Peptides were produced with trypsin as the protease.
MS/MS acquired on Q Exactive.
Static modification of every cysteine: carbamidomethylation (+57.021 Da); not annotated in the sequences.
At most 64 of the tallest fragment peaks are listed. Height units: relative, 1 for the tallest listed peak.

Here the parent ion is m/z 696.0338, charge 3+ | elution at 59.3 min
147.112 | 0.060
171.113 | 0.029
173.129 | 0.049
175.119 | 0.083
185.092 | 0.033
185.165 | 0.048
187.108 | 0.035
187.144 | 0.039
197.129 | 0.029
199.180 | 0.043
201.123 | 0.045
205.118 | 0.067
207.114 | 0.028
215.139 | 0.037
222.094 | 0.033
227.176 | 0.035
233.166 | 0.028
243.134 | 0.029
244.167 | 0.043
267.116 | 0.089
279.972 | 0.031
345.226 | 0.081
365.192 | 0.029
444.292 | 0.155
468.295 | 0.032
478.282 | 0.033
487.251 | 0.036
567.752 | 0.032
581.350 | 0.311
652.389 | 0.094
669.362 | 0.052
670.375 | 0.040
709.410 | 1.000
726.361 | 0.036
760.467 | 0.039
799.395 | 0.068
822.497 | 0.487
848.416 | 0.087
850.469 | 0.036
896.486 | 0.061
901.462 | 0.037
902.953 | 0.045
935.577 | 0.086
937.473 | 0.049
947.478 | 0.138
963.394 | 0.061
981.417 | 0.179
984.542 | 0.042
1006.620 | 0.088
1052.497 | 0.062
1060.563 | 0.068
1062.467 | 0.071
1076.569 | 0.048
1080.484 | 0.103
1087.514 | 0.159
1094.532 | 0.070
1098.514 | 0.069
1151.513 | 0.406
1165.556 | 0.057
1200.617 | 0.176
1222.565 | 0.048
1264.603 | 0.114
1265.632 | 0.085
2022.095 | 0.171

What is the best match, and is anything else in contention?
M(ox)GFNERETVALLGAHVLGR
Match confidence: 0.99

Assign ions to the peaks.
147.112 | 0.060 ?
171.113 | 0.029 internal VA
173.129 | 0.049 internal TV-CO
175.119 | 0.083 y1
185.092 | 0.033 ?
185.165 | 0.048 ?
187.108 | 0.035 ?
187.144 | 0.039 ?
197.129 | 0.029 ?
199.180 | 0.043 internal LL-CO
201.123 | 0.045 internal TV
205.118 | 0.067 ?
207.114 | 0.028 ?
215.139 | 0.037 ?
222.094 | 0.033 ?
227.176 | 0.035 internal LL
233.166 | 0.028 ?
243.134 | 0.029 ?
244.167 | 0.043 ?
267.116 | 0.089 ?
279.972 | 0.031 ?
345.226 | 0.081 y3
365.192 | 0.029 internal GAHV
444.292 | 0.155 y4
468.295 | 0.032 y9++
478.282 | 0.033 ?
487.251 | 0.036 ?
567.752 | 0.032 b10-NH3++
581.350 | 0.311 y5
652.389 | 0.094 y6
669.362 | 0.052 ?
670.375 | 0.040 ?
709.410 | 1.000 y7
726.361 | 0.036 ?
760.467 | 0.039 ?
799.395 | 0.068 ?
822.497 | 0.487 y8
848.416 | 0.087 ?
850.469 | 0.036 ?
896.486 | 0.061 ?
901.462 | 0.037 ?
902.953 | 0.045 ?
935.577 | 0.086 y9
937.473 | 0.049 ?
947.478 | 0.138 b18-H2O++
963.394 | 0.061 b8-H2O
981.417 | 0.179 b8
984.542 | 0.042 ?
1006.620 | 0.088 y10
1052.497 | 0.062 ?
1060.563 | 0.068 ?
1062.467 | 0.071 b9-H2O
1076.569 | 0.048 ?
1080.484 | 0.103 b9
1087.514 | 0.159 b10-CH4SO
1094.532 | 0.070 ?
1098.514 | 0.069 ?
1151.513 | 0.406 b10
1165.556 | 0.057 ?
1200.617 | 0.176 ?
1222.565 | 0.048 ?
1264.603 | 0.114 b11
1265.632 | 0.085 ?
2022.095 | 0.171 ?

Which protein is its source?
Cytochrome c peroxidase, mitochondrial (CCP1, Q5AEN1), residues 233 to 251.

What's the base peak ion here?
Assignment for m/z 709.410: y7, i.e. the last 7 residues (GAHVLGR), charge 1+.

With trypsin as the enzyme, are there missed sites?
The chain stayed uncut after R6, which makes 1.